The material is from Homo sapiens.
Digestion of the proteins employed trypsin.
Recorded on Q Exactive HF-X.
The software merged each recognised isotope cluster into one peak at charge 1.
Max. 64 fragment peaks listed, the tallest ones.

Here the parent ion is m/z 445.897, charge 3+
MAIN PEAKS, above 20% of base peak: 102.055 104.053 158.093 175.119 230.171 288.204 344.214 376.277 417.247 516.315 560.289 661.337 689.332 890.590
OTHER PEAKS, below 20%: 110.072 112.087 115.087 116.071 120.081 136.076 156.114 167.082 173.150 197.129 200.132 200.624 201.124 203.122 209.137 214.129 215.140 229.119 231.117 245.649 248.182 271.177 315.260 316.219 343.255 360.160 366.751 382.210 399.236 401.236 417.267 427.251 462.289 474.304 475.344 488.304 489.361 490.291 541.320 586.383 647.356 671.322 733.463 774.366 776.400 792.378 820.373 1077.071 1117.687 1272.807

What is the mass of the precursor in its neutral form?
1334.669 Da = 3 × (m/z − 1.00728).

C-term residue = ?
Residue: arginine (R).

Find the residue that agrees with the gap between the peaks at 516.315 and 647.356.
The two peaks differ by 131.041; this matches methionine (M), residue mass 131.040.

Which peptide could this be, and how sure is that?
[+229.1629]-NTDEMVELR (99%)

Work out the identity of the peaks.
102.055 [immonium E]; 104.053 [immonium M]; 112.087 [immonium R-17]; 158.093 [y1-17]; 175.119 [y1]; 201.124 [internal VE-28]; 203.122 [internal MV-28]; 229.119 [internal VE]; 230.171 [intact tag]; 231.117 [internal MV]; 271.177 [y2-17]; 288.204 [y2]; 316.219 [a1]; 344.214 [b1]; 360.160 [internal EMV]; 399.236 [y3-18]; 417.247 [y3]; 417.267 [a2]; 427.251 [b2-18]; 516.315 [y4]; 560.289 [b3]; 647.356 [y5]; 661.337 [a4]; 671.322 [b4-18]; 689.332 [b4]; 776.400 [y6]; 792.378 [a5]; 820.373 [b5]

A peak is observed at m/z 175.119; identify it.
Ion: y1. m/z: 175.119. Corresponds to the last residue (R), charge 1+.

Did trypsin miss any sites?
None were missed.

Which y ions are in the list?
y1, y2, y3, y4, y5 and y6.